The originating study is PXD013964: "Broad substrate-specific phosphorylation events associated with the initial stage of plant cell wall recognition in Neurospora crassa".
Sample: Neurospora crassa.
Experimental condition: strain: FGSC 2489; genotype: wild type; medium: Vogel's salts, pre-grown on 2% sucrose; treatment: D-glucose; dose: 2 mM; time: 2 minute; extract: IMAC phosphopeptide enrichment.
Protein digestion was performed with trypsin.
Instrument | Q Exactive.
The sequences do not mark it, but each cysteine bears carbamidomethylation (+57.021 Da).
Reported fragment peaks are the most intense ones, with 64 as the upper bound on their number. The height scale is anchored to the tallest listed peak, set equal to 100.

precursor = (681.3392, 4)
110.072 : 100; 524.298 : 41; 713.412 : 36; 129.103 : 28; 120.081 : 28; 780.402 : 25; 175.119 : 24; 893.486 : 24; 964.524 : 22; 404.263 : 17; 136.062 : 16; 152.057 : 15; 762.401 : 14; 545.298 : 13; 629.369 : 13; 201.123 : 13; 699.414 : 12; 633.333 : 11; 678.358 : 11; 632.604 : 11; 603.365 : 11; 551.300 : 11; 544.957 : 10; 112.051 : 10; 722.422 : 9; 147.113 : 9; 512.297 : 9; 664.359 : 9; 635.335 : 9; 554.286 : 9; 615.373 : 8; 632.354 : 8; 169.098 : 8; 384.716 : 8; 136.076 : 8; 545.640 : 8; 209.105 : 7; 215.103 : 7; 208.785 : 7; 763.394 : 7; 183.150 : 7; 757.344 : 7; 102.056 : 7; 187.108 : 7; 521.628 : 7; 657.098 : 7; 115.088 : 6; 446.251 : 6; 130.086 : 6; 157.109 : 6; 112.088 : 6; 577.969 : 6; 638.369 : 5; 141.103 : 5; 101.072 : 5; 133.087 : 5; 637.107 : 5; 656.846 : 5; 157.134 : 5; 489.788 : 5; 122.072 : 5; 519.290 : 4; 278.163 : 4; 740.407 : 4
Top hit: RFAAPS(ph)RPLS(ph)PLPAHALFNDKTR
ID confidence: 99%
Not ruled out: nothing close
Mods: phosphorylation on S6 and phosphorylation on S10 | Theoretical neutral mass: 2721.3306 Da | Mass error: -1.1 ppm | Bond coverage: 11 of 22 | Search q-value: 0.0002 | Organism: Neurospora crassa | Neutral mass: 2721.328 Da
Marked peaks:
110.072 : 100 imm H; 524.298 : 41 n/a; 713.412 : 36 n/a; 129.103 : 28 n/a; 120.081 : 28 imm F; 780.402 : 25 y6; 175.119 : 24 y1; 893.486 : 24 y7; 964.524 : 22 y8; 404.263 : 17 y3; 136.062 : 16 n/a; 152.057 : 15 n/a; 762.401 : 14 n/a; 545.298 : 13 n/a; 629.369 : 13 n/a; 201.123 : 13 n/a; 699.414 : 12 n/a; 633.333 : 11 y5; 678.358 : 11 b12-98^2; 632.604 : 11 n/a; 603.365 : 11 n/a; 551.300 : 11 y9^2; 544.957 : 10 n/a; 112.051 : 10 n/a; 722.422 : 9 n/a; 147.113 : 9 n/a; 512.297 : 9 n/a; 664.359 : 9 n/a; 635.335 : 9 y11^2; 554.286 : 9 n/a; 615.373 : 8 n/a; 632.354 : 8 n/a; 169.098 : 8 int. AP; 384.716 : 8 b7-98^2; 136.076 : 8 n/a; 545.640 : 8 n/a; 209.105 : 7 int. AH; 215.103 : 7 n/a; 208.785 : 7 n/a; 763.394 : 7 n/a; 183.150 : 7 n/a; 757.344 : 7 n/a; 102.056 : 7 n/a; 187.108 : 7 n/a; 521.628 : 7 n/a; 657.098 : 7 precursor-98^4 M+1; 115.088 : 6 n/a; 446.251 : 6 b4; 130.086 : 6 n/a; 157.109 : 6 y1-18; 112.088 : 6 imm R-17; 577.969 : 6 n/a; 638.369 : 5 n/a; 141.103 : 5 int. AP-28; 101.072 : 5 n/a; 133.087 : 5 n/a; 637.107 : 5 n/a; 656.846 : 5 precursor-98^4; 157.134 : 5 n/a; 489.788 : 5 b9-98^2; 122.072 : 5 n/a; 519.290 : 4 y4; 278.163 : 4 n/a; 740.407 : 4 y13^2